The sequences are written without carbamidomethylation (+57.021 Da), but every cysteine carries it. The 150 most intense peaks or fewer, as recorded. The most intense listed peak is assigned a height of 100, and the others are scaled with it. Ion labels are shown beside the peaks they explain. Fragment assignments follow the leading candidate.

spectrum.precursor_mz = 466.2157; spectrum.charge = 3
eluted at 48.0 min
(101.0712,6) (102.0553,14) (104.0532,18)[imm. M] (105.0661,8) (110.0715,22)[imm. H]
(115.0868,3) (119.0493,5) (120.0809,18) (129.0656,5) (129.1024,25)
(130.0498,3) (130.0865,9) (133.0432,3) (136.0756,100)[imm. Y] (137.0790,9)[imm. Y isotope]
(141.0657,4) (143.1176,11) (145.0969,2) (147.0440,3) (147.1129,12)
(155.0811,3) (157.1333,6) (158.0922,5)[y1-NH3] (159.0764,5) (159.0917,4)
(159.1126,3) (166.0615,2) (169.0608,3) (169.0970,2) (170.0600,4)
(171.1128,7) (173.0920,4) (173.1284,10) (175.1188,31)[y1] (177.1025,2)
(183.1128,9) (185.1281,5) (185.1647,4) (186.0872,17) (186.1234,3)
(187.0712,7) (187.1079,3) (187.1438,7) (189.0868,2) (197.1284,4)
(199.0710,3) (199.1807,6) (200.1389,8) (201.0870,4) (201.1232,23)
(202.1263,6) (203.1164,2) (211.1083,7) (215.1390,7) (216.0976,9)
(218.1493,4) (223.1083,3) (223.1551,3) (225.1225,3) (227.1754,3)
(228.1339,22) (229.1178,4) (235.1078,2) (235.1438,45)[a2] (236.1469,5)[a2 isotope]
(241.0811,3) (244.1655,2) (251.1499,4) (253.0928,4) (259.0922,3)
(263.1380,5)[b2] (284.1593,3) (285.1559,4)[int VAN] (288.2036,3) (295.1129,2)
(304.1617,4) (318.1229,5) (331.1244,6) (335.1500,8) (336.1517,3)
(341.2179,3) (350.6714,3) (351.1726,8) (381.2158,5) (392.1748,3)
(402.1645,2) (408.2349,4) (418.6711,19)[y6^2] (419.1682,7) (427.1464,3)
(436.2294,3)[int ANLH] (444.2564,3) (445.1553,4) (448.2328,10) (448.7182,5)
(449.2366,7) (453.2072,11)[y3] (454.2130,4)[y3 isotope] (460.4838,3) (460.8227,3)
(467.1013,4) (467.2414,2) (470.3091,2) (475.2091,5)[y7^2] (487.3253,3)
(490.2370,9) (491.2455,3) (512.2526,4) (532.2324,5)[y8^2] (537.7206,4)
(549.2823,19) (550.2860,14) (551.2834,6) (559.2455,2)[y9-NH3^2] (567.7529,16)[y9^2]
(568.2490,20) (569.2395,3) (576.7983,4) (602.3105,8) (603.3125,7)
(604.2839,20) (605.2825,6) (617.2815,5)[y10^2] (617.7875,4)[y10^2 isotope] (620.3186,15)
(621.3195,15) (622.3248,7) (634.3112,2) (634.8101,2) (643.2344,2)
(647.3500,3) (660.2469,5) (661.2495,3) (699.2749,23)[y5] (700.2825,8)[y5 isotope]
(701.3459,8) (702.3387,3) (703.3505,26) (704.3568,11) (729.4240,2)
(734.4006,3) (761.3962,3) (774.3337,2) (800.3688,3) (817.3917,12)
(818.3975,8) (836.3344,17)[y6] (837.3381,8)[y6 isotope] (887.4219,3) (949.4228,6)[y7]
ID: YVANLHMDYDR
Conf.: 0.99
Modifications: none
Elemental formula: C61H89N17O19S
Explained intensity: 33%
Bonds covered: 8 of 10
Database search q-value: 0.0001
Protein match: Ankyrin repeat protein 1 (GL50803_0017551, A8BPT2)
Position in protein: 369-379
Taxon: Giardia intestinalis
Measured neutral mass: 1395.625 Da
Likely co-fragmented peptide: LNVNWER, 2+, precursor 465.74. Ions: 228.13 b2, 304.16 y2, 490.24 y3, 604.28 y4, 703.35 y5, 817.39 y6

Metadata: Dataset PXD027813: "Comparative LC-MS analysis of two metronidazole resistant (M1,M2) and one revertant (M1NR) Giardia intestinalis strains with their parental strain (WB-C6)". The sample was prepared from Giardia lamblia ATCC 50803. Digest: trypsin. These are HCD spectra acquired on Q Exactive Plus.